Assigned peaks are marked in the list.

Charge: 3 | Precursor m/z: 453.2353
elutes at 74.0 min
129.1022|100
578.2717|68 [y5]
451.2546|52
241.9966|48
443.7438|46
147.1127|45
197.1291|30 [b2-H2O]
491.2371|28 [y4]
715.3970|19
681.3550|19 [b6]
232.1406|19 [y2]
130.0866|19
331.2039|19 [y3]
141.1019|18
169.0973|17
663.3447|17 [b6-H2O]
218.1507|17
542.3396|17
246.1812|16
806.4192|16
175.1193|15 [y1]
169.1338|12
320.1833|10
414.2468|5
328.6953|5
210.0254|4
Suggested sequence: LTHSLEVSC[Carbamidomethyl]VGR
Estimated confidence: 99%
Formula: C56H96N18O19S
Theoretical neutral mass: 1356.6820 Da
Precursor mass error: +1.5 ppm
Intensity explained: 31%
Backbone bonds with an ion: 6 of 11

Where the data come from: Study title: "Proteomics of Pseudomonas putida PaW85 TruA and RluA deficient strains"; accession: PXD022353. The sample was sourced from Pseudomonas putida KT2440. Recorded for this sample: strain: PaW85 (KT2440 isogenic); material: whole cells; genotype: truA deletion; medium: M9 glucose + casamino acids; time: mid-log phase. The sample was digested using trypsin. Instrument = LTQ Orbitrap XL.